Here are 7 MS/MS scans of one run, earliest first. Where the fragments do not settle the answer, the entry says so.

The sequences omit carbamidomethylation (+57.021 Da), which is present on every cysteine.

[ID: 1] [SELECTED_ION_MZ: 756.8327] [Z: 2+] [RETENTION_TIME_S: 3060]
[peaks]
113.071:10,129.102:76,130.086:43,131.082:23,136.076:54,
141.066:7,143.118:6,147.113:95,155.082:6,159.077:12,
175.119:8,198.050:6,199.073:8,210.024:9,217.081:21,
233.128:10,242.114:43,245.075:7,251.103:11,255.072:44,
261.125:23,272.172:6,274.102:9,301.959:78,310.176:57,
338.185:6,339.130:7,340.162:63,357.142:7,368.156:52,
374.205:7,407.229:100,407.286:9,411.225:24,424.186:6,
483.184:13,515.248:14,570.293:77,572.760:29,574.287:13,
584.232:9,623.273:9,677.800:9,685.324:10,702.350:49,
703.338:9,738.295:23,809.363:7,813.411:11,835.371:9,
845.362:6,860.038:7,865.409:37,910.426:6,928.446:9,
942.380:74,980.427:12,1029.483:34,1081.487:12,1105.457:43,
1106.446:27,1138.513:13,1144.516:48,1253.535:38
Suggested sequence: GTTN(+0.98)GTDYGAYTYK - 0.90
Modified residues: deamidation on N4; Theoretical neutral mass: 1511.6416 Da; Matched intensity: 40%; From protein: GDP-mannose 3,5-epimerase (At5g28840, Q93VR3); Protein positions: 2-15; Organism: Arabidopsis thaliana
Assigned peaks:
147.113: y1
310.176: y2
411.225: y3
574.287: y4
702.350: y6
865.409: y7
980.427: y8
1081.487: y9
1138.513: y10
1253.535: y11
677.800: y12++
159.077: b2
129.102: y1-H2O
130.086: y1-NH3
685.324: y6-NH3
141.066: b2-H2O
242.114: b3-H2O
357.142: b4-H2O
131.082: a2
274.102: internal TN(+0.98)G
136.076: Imm-Y

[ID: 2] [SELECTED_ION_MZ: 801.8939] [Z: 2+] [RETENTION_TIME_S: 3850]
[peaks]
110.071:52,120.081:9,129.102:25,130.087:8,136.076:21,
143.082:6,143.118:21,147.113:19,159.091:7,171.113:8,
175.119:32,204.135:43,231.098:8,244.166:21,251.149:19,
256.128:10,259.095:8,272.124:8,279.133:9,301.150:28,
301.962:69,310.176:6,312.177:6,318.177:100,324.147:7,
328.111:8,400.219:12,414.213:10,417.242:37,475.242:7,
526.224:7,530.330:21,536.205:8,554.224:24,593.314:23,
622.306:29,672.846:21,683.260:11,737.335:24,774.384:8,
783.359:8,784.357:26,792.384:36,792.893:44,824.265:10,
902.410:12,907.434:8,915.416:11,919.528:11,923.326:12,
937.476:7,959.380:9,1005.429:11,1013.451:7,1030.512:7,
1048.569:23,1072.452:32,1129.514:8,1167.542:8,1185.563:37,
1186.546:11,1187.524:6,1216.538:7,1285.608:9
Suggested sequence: EESAHEEFLLVNGK picked at isotope +1 - 0.99
Modified residues: none; Theoretical neutral mass: 1600.7733 Da; Matched intensity: 56%
Assigned peaks:
147.113: y1
204.135: y2
318.177: y3
417.242: y4
530.330: y5
919.528: y8
1048.569: y9
593.314: y10++
259.095: b2
554.224: b5
683.260: b6
959.380: b8
1072.452: b9
1185.563: b10
129.102: y1-H2O
130.087: y1-NH3
301.150: y3-NH3
400.219: y4-NH3
328.111: b3-H2O
536.205: b5-H2O
1167.542: b10-H2O
231.098: a2
526.224: a5
792.384: precursor-H2O++
792.893: precursor-NH3++
110.071: Imm-H
120.081: Imm-F

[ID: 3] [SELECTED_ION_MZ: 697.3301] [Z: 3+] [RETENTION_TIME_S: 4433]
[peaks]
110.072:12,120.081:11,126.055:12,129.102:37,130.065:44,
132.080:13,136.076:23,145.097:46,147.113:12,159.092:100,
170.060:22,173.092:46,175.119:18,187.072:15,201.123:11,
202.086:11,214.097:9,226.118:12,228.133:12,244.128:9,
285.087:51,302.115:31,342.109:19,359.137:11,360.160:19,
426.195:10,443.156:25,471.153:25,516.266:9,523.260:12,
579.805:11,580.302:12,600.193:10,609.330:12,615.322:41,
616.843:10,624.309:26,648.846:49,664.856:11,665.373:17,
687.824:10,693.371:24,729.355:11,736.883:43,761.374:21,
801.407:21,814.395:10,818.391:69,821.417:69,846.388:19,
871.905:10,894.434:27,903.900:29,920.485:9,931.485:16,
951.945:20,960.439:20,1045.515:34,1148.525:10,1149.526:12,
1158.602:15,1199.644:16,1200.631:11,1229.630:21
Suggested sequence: WDGEESGVALNIGHGSASFR picked at isotope +1 - 0.99
Modified residues: none; Theoretical neutral mass: 2087.9661 Da; Matched intensity: 46%
Assigned peaks:
175.119: y1
624.309: y6
761.374: y7
818.391: y8
931.485: y9
1045.515: y10
523.260: y10++
1158.602: y11
579.805: y11++
1229.630: y12
615.322: y12++
664.856: y13++
693.371: y14++
736.883: y15++
801.407: y16++
894.434: y18++
951.945: y19++
302.115: b2
359.137: b3
187.072: internal GE
226.118: internal SGV-H2O
228.133: internal LN
244.128: internal SGV
110.072: Imm-H
120.081: Imm-F
159.092: Imm-W
580.302: y11++ isotope

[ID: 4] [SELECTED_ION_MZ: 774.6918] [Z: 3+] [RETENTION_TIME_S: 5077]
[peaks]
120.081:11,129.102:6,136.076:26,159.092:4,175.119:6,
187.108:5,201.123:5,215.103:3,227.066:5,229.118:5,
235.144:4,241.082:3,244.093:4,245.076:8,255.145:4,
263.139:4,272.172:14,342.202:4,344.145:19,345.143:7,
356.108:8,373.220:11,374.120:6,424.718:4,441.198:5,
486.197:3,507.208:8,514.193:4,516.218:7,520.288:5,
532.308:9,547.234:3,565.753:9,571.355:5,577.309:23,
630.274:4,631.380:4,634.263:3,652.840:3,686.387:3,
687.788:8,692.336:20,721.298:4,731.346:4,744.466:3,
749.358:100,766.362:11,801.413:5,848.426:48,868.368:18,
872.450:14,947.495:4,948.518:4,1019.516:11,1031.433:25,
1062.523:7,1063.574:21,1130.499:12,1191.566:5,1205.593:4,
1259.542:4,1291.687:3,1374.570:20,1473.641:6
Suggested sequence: KDDTSSSFYVEDVVGN(+0.98)GFTPR picked at isotope +1 - 0.90
Modified residues: deamidation on N16; Theoretical neutral mass: 2320.0495 Da; Matched intensity: 76%
Assigned peaks:
175.119: y1
272.172: y2
373.220: y3
520.288: y4
577.309: y5
692.336: y6
749.358: y7
848.426: y8
424.718: y8++
947.495: y9
1062.523: y10
1191.566: y11
547.234: b5
634.263: b6
721.298: b7
868.368: b8
1031.433: b9
516.218: b9++
1130.499: b10
565.753: b10++
1259.542: b11
630.274: b11++
1374.570: b12
687.788: b12++
1473.641: b13
255.145: y2-NH3
731.346: y7-H2O
187.108: internal DV-CO
201.123: internal VE-CO
215.103: internal DV
227.066: internal ED-H2O
229.118: internal VE
235.144: internal YV-CO
245.076: internal ED
263.139: internal YV
344.145: internal VED
507.208: internal YVED
120.081: Imm-F
136.076: Imm-Y

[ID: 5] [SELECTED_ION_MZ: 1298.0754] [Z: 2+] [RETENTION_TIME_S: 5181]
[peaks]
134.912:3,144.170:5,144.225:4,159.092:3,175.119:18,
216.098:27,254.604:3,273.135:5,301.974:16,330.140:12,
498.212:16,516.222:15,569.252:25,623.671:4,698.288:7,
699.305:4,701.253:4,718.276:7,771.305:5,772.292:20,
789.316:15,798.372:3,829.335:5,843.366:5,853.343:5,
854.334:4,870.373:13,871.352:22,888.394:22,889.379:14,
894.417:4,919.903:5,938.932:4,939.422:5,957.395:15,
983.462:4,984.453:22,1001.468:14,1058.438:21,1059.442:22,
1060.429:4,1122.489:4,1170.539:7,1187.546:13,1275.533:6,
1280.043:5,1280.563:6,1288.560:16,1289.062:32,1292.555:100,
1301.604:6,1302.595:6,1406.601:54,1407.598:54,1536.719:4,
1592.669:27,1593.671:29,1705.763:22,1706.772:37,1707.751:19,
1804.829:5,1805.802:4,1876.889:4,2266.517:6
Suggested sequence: NTNWSDAVLWNPHTQMEACYR picked at isotope +2 - 0.99
Modified residues: only the fixed ones; Theoretical neutral mass: 2592.1274 Da; Matched intensity: 84%
Assigned peaks:
175.119: y1
498.212: y3
569.252: y4
698.288: y5
829.335: y6
957.395: y7
1058.438: y8
1292.555: y10
1406.601: y11
1592.669: y12
1705.763: y13
1804.829: y14
216.098: b2
330.140: b3
516.222: b4
718.276: b6
789.316: b7
888.394: b8
1001.468: b9
1187.546: b10
1301.604: b11
1275.533: y10-NH3
894.417: y14-NH3++
701.253: b6-NH3
771.305: b7-H2O
772.292: b7-NH3
870.373: b8-H2O
871.352: b8-NH3
983.462: b9-H2O
984.453: b9-NH3
1170.539: b10-NH3
939.422: b16-H2O++
1288.560: precursor-NH3++
159.092: Imm-W
1059.442: y8 isotope
1289.062: precursor-NH3++ isotope
1407.598: y11 isotope
1593.671: y12 isotope
1706.772: y13 isotope

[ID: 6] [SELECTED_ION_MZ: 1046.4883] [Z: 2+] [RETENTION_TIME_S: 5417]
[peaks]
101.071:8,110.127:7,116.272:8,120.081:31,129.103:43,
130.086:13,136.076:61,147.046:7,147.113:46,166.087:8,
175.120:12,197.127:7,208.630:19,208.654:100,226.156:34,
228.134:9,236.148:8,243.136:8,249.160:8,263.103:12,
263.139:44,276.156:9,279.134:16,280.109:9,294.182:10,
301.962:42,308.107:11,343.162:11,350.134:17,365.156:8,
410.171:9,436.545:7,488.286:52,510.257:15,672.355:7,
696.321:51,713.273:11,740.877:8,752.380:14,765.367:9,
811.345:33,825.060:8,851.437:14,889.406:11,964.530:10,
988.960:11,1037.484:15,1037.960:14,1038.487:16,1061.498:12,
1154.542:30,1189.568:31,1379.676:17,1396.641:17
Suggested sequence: DFFSDTPKPVFN(+0.98)GESFEK - 0.99
Modified residues: deamidation on N12; Theoretical neutral mass: 2090.9473 Da; Matched intensity: 38%
Assigned peaks:
147.113: y1
276.156: y2
510.257: y4
696.321: y6
811.345: y7
1154.542: y10
1379.676: y12
740.877: y13++
988.960: y17++
263.103: b2
410.171: b3
713.273: b6
1396.641: b12
129.103: y1-H2O
130.086: y1-NH3
1037.484: precursor-H2O++
1037.960: precursor-NH3++
350.134: internal FSD
120.081: Imm-F

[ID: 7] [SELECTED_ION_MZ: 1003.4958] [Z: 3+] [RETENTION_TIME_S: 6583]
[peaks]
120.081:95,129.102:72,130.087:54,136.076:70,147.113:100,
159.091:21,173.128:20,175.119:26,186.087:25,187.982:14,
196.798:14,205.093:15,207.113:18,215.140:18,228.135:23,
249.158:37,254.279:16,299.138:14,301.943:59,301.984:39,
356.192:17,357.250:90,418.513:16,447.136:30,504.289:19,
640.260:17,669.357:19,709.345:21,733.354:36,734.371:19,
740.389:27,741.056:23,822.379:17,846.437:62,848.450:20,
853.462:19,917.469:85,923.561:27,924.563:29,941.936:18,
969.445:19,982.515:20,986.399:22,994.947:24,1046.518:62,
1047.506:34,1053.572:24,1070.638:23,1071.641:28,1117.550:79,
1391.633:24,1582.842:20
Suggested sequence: KVLNQLNLFSEDDVDSAAEALNDM(+15.99)PIK picked at isotope +3 - 0.80; alternatively KVLN(+0.98)QLNLFSEDDVDSAAEALNDM(+15.99)PIK picked at isotope +2 - 0.05; alternatively something unlisted - 0.15
Deamidation and a 13C precursor both add about 1 Da.
Assigned peaks, assuming the first:
147.113: y1
357.250: y3
504.289: y4
733.354: y6
846.437: y7
917.469: y8
1046.518: y9
1117.550: y10
923.561: b8
1070.638: b9
129.102: y1-H2O
130.087: y1-NH3
669.357: y6-CH4SO
982.515: y9-CH4SO
228.135: internal LN
356.192: internal LNQ
447.136: internal SEDD
120.081: Imm-F
924.563: b8 isotope
1071.641: b9 isotope

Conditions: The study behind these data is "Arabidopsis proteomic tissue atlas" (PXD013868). Species of origin: Arabidopsis thaliana. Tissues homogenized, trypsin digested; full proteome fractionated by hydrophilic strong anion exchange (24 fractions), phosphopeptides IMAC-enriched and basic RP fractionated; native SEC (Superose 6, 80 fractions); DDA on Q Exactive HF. Experimental condition: strain: Columbia-0; genotype: wild type. Proteins were cut into peptides with trypsin. Instrument used: Q Exactive HF. Fragmentation used: HCD.